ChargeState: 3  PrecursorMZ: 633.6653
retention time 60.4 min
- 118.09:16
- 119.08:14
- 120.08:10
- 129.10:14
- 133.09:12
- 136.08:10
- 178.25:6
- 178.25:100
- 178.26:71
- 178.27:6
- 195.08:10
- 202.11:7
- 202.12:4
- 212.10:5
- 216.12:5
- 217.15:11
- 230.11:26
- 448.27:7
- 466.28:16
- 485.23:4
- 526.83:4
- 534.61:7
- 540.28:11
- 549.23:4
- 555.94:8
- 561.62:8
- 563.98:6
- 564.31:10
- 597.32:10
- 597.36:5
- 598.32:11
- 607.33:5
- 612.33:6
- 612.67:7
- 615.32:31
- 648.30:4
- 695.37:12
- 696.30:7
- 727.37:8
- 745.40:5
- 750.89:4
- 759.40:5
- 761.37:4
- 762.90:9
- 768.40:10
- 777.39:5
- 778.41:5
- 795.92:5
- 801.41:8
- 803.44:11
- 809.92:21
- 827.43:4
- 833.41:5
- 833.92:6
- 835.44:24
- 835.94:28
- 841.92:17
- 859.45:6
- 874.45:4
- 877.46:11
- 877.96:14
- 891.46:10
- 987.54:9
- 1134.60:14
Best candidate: TQNNFRLLFKGSEM[Oxidation]VV 99%
PTMs: oxidation on M14 | Precursor mass error: +1.1 ppm | Intensity explained: 33% | Backbone bonds with an ion: 9 of 15 | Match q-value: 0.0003 | Protein's organism: Homo sapiens | Measured neutral mass: 1897.974 Da
Explained peaks: 118.09 (y1); 120.08 (imm F); 202.12 (a2); 212.10 (b2-H2O); 217.15 (y2); 230.11 (b2); 612.33 (prec-CH4SO+++); 612.67 (prec-CH4SO+++ 13C); 695.37 (b12-NH3++); 759.40 (b13-H2O++); 761.37 (b6); 768.40 (b13++); 778.41 (y13++); 803.44 (y14-CH4SO++); 833.41 (b14-NH3++); 833.92 (b14-NH3++ 13C); 835.44 (y14++); 835.94 (y14++ 13C); 841.92 (b14++); 874.45 (b7); 891.46 (b15++); 987.54 (b8); 1134.60 (b9)

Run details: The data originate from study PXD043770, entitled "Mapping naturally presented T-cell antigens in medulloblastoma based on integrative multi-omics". Sampled organism(s): Homo sapiens. Sample details: material: brain tumor tissue; clinical group: medulloblastoma; extract: HLA class II immunoprecipitation (Tü39 and L243). These peptides were analyzed without prior protease digestion. Instrument: Orbitrap Fusion Lumos, HCD.